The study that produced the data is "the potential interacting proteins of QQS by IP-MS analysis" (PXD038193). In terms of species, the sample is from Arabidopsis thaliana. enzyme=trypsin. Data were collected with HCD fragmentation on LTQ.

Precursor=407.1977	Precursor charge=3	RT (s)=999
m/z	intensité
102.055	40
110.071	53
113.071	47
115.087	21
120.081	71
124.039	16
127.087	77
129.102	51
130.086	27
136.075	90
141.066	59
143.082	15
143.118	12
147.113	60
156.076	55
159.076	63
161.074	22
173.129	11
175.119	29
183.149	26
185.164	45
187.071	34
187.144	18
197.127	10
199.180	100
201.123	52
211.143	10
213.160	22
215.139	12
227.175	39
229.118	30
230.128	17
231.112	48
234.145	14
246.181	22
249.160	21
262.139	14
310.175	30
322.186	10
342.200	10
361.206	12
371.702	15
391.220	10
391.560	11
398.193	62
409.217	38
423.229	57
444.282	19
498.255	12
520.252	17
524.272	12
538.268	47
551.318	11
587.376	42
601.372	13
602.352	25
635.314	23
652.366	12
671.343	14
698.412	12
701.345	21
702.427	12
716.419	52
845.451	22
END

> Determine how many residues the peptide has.
A total of 11 residues.

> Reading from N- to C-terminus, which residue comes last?
Lysine, written K.

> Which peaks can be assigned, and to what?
{"102.055": "E immonium", "110.071": "H immonium", "129.102": "y1-H2O", "130.086": "y1-NH3", "136.075": "Y immonium", "147.113": "y1", "159.076": "a2", "187.071": "b2", "423.229": "y7++", "498.255": "y4", "635.314": "y5", "845.451": "y7"}

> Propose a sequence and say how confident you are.
GEGMPLHYSTK [very high]

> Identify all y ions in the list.
y1, y4, y5 and y7.

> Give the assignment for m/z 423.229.
Peak m/z 423.229 -> y7++: the last 7 residues (PLHYSTK), charge 2+.